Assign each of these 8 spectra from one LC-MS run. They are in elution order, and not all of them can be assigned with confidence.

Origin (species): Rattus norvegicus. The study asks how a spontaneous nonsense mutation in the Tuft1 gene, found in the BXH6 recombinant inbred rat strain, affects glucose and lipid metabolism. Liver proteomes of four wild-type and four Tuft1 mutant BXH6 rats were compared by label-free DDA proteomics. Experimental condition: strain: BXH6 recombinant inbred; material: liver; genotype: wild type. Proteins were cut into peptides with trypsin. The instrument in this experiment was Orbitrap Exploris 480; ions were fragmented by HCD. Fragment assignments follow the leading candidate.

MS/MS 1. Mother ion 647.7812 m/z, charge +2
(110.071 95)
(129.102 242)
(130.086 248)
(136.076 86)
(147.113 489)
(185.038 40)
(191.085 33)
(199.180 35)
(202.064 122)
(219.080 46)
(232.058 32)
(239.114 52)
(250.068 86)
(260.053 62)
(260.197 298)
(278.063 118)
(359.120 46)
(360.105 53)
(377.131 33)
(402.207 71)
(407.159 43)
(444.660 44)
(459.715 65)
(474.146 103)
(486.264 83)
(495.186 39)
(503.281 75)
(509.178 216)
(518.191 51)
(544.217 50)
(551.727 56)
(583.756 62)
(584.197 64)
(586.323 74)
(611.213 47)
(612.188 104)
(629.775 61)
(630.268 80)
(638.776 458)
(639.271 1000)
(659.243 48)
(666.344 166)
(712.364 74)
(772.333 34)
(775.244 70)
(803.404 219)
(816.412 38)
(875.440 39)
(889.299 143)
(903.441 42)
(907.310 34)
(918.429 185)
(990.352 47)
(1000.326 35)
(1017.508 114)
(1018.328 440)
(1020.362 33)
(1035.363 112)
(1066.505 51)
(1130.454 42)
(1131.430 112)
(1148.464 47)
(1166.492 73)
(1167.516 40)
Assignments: 147.113 -> y1, 260.197 -> y2, 503.281 -> y4, 666.344 -> y5, 803.404 -> y6, 402.207 -> y6(2+), 918.429 -> y7, 459.715 -> y7(2+), 1017.508 -> y8, 1166.492 -> y9, 583.756 -> y9(2+), 278.063 -> b2, 377.131 -> b3, 1035.363 -> b8, 518.191 -> b8(2+), 1148.464 -> b9, 129.102 -> y1-H2O, 130.086 -> y1-NH3, 486.264 -> y4-NH3, 260.053 -> b2-H2O, 359.120 -> b3-H2O, 360.105 -> b3-NH3, 474.146 -> b4-H2O, 611.213 -> b5-H2O, 612.188 -> b5-NH3, 775.244 -> b6-NH3, 889.299 -> b7-NH3, 444.660 -> b7-H2O(2+), 1018.328 -> b8-NH3, 509.178 -> b8-H2O(2+), 1130.454 -> b9-H2O, 1131.430 -> b9-NH3, 250.068 -> a2, 638.776 -> precursor-H2O(2+), 639.271 -> precursor-NH3(2+), 407.159 -> internal YNE, 544.217 -> internal HYNE, 110.071 -> imm H, 136.076 -> imm Y
Candidate peptides:
* QC[Methylthio]VDHYNEIK, 99%
Modified residues: methylthio (MMTS) blocking on C2; Elemental formula: C54H83N15O18S2; Mass error: -0.3 ppm; Backbone bonds with an ion: 8 of 9

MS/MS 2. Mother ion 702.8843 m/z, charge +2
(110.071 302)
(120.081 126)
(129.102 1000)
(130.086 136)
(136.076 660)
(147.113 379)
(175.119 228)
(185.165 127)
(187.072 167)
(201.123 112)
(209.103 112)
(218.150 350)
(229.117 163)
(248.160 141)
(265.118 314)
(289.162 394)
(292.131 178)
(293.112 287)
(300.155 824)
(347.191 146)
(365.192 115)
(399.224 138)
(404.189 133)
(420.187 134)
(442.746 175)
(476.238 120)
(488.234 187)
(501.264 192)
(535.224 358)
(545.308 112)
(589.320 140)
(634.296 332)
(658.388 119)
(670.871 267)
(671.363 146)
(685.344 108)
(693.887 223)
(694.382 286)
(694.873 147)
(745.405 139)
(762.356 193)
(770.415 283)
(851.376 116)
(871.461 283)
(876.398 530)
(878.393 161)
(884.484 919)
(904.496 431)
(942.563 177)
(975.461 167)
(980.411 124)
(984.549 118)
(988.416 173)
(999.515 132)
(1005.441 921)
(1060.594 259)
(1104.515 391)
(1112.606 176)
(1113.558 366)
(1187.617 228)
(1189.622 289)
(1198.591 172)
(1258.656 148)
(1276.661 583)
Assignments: 147.113 -> y1, 218.150 -> y2, 347.191 -> y3, 476.238 -> y4, 589.320 -> y5, 904.496 -> y8, 1060.594 -> y10, 1189.622 -> y11, 1276.661 -> y12, 501.264 -> b5, 1187.617 -> b11, 1258.656 -> b12, 129.102 -> y1-H2O, 130.086 -> y1-NH3, 201.123 -> y2-NH3, 685.344 -> b7-H2O, 693.887 -> precursor-H2O(2+), 694.382 -> precursor-NH3(2+)
Candidate peptides:
* KSEGVTTILEEAK, 99%
Modified residues: none; Elemental formula: C60H105N15O23; Mass error: +2.3 ppm; Backbone bonds with an ion: 9 of 12; Species: Rattus norvegicus

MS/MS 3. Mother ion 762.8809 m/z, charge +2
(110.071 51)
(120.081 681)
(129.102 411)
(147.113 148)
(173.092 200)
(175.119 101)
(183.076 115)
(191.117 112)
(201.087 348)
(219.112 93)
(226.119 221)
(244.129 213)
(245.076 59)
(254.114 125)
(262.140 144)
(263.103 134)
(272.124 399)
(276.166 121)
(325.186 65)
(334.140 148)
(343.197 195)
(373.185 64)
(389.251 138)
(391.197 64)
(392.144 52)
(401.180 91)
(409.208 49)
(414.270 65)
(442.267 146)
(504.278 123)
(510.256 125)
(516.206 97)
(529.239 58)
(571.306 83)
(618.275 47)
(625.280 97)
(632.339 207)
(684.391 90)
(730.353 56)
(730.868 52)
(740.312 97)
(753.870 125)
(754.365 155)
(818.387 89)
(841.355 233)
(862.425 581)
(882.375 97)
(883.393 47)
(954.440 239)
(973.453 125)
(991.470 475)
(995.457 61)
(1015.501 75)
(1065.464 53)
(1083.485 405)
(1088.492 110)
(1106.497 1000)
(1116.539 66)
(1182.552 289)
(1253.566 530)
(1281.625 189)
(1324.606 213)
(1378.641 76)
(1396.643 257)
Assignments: 147.113 -> y1, 262.140 -> y2, 409.208 -> y3, 510.256 -> y4, 625.280 -> y5, 740.312 -> y6, 841.355 -> y7, 954.440 -> y8, 1083.485 -> y9, 1182.552 -> y10, 1281.625 -> y11, 1396.643 -> y12, 244.129 -> b2, 343.197 -> b3, 442.267 -> b4, 571.306 -> b5, 684.391 -> b6, 1015.501 -> b9, 1116.539 -> b10, 1378.641 -> b12, 129.102 -> y1-H2O, 391.197 -> y3-H2O, 1065.464 -> y9-H2O, 226.119 -> b2-H2O, 325.186 -> b3-H2O, 414.270 -> a4, 753.870 -> precursor-H2O(2+), 754.365 -> precursor-NH3(2+), 263.103 -> internal FD, 120.081 -> imm F
Candidate peptides:
* KDVVELTDDTFDK, 99%
Modified residues: none; Elemental formula: C66H105N15O26; Mass error: +7.7 ppm; Backbone bonds with an ion: 12 of 12; Species: Rattus norvegicus
Further peaks fit a co-eluting peptide: EAAFDETEQDLTR (2+, m/z 762.84): 175.119 -> y1, 201.087 -> b2, 272.124 -> b3, 276.166 -> y2, 389.251 -> y3, 504.278 -> y4, 632.339 -> y5, 862.425 -> y7, 991.470 -> y8, 1106.497 -> y9, 1253.566 -> y10, 1324.606 -> y11

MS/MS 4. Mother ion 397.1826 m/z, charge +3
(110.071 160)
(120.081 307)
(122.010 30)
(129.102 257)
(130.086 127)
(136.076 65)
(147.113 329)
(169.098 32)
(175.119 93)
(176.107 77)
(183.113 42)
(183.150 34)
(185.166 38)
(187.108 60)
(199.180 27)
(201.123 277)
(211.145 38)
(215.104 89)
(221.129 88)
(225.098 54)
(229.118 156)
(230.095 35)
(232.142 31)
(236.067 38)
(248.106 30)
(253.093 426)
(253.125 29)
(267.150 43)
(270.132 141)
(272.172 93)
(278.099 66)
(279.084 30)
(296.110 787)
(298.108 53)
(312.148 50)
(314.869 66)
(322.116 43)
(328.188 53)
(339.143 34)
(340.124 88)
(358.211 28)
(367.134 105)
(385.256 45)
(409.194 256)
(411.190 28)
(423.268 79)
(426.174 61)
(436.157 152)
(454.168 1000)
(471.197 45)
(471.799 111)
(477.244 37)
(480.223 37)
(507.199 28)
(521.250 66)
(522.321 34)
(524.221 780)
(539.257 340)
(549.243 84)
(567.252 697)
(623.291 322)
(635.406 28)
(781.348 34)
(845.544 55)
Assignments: 147.113 -> y1, 296.110 -> y2, 409.194 -> y3, 524.221 -> y4, 623.291 -> y5, 312.148 -> y5(2+), 253.093 -> b2, 340.124 -> b3, 454.168 -> b5, 567.252 -> b6, 781.348 -> b8, 129.102 -> y1-H2O, 130.086 -> y1-NH3, 278.099 -> y2-H2O, 279.084 -> y2-NH3, 507.199 -> y4-NH3, 322.116 -> b3-H2O, 436.157 -> b5-H2O, 549.243 -> b6-H2O, 225.098 -> a2, 426.174 -> a5, 539.257 -> a6, 187.108 -> internal VD-CO, 201.123 -> internal DI-CO, 215.104 -> internal VD, 229.118 -> internal DI, 328.188 -> internal IVD, 339.143 -> internal HSGG, 110.071 -> imm H
Candidate peptides:
* DHSGGIVDIC[Methylthio]K, 99%
Modified residues: methylthio (MMTS) blocking on C10; Elemental formula: C48H80N14O17S2; Mass error: -0.6 ppm; Backbone bonds with an ion: 8 of 10; Species: Rattus norvegicus

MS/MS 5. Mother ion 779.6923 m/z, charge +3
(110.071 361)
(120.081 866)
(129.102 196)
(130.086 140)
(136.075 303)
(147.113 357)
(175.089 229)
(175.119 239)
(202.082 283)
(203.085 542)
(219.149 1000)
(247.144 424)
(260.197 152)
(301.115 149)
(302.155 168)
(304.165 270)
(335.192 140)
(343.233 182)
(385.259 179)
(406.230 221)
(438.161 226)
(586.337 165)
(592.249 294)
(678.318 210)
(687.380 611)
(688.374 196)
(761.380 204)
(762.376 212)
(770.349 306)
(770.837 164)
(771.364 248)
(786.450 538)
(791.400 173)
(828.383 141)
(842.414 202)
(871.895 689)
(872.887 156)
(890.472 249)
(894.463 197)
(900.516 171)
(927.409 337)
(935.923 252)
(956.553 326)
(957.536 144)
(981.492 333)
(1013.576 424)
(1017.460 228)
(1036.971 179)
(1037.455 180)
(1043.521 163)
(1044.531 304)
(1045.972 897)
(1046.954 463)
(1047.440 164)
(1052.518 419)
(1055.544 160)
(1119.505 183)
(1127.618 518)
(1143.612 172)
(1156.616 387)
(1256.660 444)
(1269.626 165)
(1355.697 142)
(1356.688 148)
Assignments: 147.113 -> y1, 335.192 -> y3, 406.230 -> y4, 828.383 -> y14(2+), 871.895 -> y15(2+), 935.923 -> y16(2+), 1017.460 -> y17(2+), 1045.972 -> y18(2+), 1119.505 -> y19(2+), 247.144 -> b2, 304.165 -> b3, 129.102 -> y1-H2O, 130.086 -> y1-NH3, 927.409 -> y16-NH3(2+), 1036.971 -> y18-H2O(2+), 1037.455 -> y18-NH3(2+), 219.149 -> a2, 110.071 -> imm H, 120.081 -> imm F, 136.075 -> imm Y
Candidate peptides:
* VFGYQSMDEDHQMLHIASTK, 90%
Modified residues: none; Elemental formula: C101H153N27O33S2; Mass error: -0.6 ppm; Backbone bonds with an ion: 9 of 19; Species: Rattus norvegicus

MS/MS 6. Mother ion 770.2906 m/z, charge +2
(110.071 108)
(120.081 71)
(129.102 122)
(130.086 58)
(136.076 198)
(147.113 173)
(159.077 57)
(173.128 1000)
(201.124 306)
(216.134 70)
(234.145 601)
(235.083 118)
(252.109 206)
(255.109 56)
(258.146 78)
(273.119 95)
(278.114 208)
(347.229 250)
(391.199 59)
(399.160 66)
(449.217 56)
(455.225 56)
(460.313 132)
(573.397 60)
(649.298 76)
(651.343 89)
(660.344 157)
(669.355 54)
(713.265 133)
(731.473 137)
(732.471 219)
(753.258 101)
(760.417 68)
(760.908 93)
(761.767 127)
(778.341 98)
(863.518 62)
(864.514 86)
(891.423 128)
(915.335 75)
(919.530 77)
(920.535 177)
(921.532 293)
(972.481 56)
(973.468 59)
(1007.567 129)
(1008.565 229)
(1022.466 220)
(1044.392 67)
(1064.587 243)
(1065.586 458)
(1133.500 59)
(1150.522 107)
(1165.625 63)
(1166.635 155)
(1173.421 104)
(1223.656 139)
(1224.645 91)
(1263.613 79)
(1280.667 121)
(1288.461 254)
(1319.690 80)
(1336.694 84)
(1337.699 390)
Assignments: 1044.392 -> y8, 1173.421 -> y9, 1288.461 -> y10, 713.265 -> y11(2+), 252.109 -> b2, 235.083 -> b2-NH3, 761.767 -> precursor-NH3(2+), 110.071 -> imm H
Candidate peptides:
* NHDEESLEC[Methylthio]LC[Methylthio]R, 90%
Modified residues: methylthio (MMTS) blocking on C9 and methylthio (MMTS) blocking on C11; Elemental formula: C58H94N18O23S4; Mass error: +2.9 ppm; Backbone bonds with an ion: 4 of 11
Further peaks fit a co-eluting peptide: YNLQMLEAEGNMK (2+, m/z 770.86): 147.113 -> y1, 278.114 -> b2, 449.217 -> y4, 649.298 -> y6, 778.341 -> y7, 891.423 -> y8, 1022.466 -> y9, 1150.522 -> y10

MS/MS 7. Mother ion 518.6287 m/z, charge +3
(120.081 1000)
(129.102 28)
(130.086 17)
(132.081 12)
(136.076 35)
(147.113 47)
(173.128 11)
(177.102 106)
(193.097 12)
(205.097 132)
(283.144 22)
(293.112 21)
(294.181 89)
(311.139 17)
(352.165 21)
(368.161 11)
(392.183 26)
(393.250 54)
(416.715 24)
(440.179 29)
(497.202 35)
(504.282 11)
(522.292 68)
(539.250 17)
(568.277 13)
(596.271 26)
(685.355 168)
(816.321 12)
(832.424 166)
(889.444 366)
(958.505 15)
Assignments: 147.113 -> y1, 294.181 -> y2, 958.505 -> y8, 129.102 -> y1-H2O, 130.086 -> y1-NH3, 120.081 -> imm F
Candidate peptides:
* LGIVNVDEAVLHFK, 60%
Further peaks fit a co-eluting peptide: FGFYEVFK (2+, m/z 518.76): 205.097 -> b2, 352.165 -> b3, 393.250 -> y3, 522.292 -> y4, 685.355 -> y5, 832.424 -> y6, 889.444 -> y7

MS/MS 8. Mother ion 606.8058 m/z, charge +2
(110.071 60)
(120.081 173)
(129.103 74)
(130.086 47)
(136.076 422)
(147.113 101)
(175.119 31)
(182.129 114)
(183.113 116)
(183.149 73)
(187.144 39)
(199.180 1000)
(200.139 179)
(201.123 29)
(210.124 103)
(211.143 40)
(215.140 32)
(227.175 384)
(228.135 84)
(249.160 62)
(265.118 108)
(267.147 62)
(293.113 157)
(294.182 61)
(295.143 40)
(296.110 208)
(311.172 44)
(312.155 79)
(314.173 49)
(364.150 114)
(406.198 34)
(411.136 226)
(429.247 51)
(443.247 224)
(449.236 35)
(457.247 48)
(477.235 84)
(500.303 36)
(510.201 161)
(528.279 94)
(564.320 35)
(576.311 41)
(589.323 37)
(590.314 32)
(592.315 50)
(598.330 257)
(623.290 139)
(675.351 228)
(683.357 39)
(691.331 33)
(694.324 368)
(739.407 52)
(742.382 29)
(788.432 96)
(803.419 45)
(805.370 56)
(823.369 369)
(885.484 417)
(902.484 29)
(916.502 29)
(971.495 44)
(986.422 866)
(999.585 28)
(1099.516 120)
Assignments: 147.113 -> y1, 296.110 -> y2, 411.136 -> y3, 510.201 -> y4, 623.290 -> y5, 694.324 -> y6, 823.369 -> y7, 986.422 -> y8, 1099.516 -> y9, 227.175 -> b2, 590.314 -> b5, 129.103 -> y1-H2O, 130.086 -> y1-NH3, 199.180 -> a2, 265.118 -> internal YE-CO, 293.113 -> internal YE, 314.173 -> internal EAL, 364.150 -> internal YEA, 406.198 -> internal LYE, 477.235 -> internal LYEA, 136.076 -> imm Y
Candidate peptides:
* LLYEALVDC[Methylthio]K, 99%
Modified residues: methylthio (MMTS) blocking on C9; Elemental formula: C54H89N11O16S2; Mass error: +3.3 ppm; Backbone bonds with an ion: 9 of 9; Species: Rattus norvegicus
Further peaks fit a co-eluting peptide: QVTPLFAYFK (2+, m/z 607.34): 228.135 -> b2, 294.182 -> y2, 457.247 -> y3, 528.279 -> y4, 675.351 -> y5, 788.432 -> y6, 885.484 -> y7